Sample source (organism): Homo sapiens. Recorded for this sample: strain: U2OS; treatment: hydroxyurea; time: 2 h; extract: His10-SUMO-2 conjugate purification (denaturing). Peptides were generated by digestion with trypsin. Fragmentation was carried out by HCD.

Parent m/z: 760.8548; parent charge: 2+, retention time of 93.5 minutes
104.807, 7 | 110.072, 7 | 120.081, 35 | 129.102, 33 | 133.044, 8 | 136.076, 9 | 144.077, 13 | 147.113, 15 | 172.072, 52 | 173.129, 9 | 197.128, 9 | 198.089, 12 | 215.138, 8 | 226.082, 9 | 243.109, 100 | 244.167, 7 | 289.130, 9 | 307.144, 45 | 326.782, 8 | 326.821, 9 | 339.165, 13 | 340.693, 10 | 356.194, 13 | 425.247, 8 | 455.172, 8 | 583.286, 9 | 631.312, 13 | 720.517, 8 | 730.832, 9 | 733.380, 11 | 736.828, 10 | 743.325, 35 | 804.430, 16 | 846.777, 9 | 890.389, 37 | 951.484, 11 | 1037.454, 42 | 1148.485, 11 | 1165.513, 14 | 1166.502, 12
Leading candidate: [Carbamyl]-QALQFFC[Carbamidomethyl]YIC[Carbamidomethyl]K
How sure: 0.99
Mods: carbamylation on the N-terminus, carbamidomethylation on C7 and carbamidomethylation on C10 | Monoisotopic mass: 1519.6952 Da | Error: -0.1 ppm | Intensity explained: 75% | Cleavages seen: 9 of 10 | Organism: Homo sapiens | Stretches of unproven order: Y8-I9
Assigned peaks:
imm(F): 120.08
y1-H2O: 129.10
imm(C(cam)): 133.04
imm(Y): 136.08
a1: 144.08
y1: 147.11
b1: 172.07
b2-NH3: 226.08
b2: 243.11
y2-H2O: 289.13
y2: 307.14
b3-NH3: 339.17
b3: 356.19
internal-FFC[Carbamidomethyl]: 455.17
y4: 583.29
b5: 631.31
y5: 743.33
y6: 890.39
y7: 1037.45
y8-NH3: 1148.49
y8: 1165.51